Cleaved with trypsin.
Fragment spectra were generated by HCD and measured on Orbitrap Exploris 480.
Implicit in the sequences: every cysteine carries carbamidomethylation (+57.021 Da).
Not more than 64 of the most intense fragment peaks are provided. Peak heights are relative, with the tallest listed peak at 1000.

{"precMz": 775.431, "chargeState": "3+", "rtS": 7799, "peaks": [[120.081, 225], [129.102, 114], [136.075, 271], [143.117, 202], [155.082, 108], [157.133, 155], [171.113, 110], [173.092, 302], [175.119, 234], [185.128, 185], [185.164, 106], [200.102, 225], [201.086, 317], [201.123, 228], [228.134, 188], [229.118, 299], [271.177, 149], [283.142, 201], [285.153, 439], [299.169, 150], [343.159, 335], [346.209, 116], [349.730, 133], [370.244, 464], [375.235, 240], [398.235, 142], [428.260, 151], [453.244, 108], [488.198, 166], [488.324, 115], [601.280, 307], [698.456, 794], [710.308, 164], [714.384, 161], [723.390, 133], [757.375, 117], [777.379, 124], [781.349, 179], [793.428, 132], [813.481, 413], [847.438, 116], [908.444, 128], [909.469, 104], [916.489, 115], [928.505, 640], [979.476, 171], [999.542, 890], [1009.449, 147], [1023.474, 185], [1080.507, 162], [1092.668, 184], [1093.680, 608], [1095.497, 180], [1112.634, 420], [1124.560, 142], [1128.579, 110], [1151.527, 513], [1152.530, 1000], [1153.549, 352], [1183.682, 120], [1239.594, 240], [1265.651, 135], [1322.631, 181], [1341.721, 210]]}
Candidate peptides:
* AETDAILVGIGTAIADDPLLTVR: 0.99
PTMs: none; Monoisotopic mass: 2323.2635 Da; Share of listed intensity explained: 36%; Cleavages seen: 13 of 22; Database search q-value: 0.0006; Neutral mass: 2323.271 Da; Residues whose order the peaks leave open: A1-E2, T3-A5, L7-I10, G11-T12, P18-L19, T21-V22
Ions assigned: 173.092 is a2 | 175.119 is y1 | 201.086 is b2 | 228.134 is internal GIG | 349.730 is y6++ | 375.235 is y3 | 398.235 is y7-H2O++ | 488.198 is b5 | 488.324 is y4 | 601.280 is b6 | 698.456 is y6 | 813.481 is y7 | 928.505 is y8 | 999.542 is y9 | 1112.634 is y10 | 1183.682 is y11 | 1341.721 is y13